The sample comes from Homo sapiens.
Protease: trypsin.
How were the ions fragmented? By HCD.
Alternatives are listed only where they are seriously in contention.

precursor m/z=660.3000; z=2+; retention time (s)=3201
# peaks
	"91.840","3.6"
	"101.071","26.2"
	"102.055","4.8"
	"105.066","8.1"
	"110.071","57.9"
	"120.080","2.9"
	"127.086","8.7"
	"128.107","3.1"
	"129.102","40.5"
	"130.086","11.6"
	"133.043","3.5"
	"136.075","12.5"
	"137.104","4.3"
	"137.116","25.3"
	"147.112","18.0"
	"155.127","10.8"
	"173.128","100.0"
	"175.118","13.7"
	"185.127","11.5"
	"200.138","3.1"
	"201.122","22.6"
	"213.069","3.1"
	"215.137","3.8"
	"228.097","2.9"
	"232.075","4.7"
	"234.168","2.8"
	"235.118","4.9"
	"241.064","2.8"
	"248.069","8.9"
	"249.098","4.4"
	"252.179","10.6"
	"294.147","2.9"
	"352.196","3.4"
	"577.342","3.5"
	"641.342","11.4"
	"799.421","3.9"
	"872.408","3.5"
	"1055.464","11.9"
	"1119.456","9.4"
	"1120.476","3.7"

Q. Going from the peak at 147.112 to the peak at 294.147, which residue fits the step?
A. The spacing comes out at 147.035. That corresponds to methionine (M) with oxidation, residue mass 147.035.

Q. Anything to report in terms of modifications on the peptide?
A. Yes. Reportable: carbamidomethylation on C4, carbamidomethylation on C6 and oxidation on M10.

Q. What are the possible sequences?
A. TVSC(cam)AC(cam)PHLM(ox)K - 99%

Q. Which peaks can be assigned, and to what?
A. 110.07: immonium H, 129.10: y1-H2O, 130.09: y1-NH3, 133.04: immonium C(cam), 147.11: y1, 173.13: a2, 201.12: b2, 232.08: int. C(cam)A, 235.12: int. PH, 248.07: int. SC(cam), 294.15: y2, 577.34: y5-CH4SO, 641.34: y5, 872.41: y7, 1055.46: y9-CH4SO

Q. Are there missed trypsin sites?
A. Zero.

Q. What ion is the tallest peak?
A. The peak at m/z 173.128 comes from a2, that is, the first 2 residues (TV), charge 1+, minus CO.

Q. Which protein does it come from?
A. Prolow-density lipoprotein receptor-related protein 1 (LRP1, Q07954), residues 1560 to 1570.

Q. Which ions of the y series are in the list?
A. y1, y2, y5 and y7.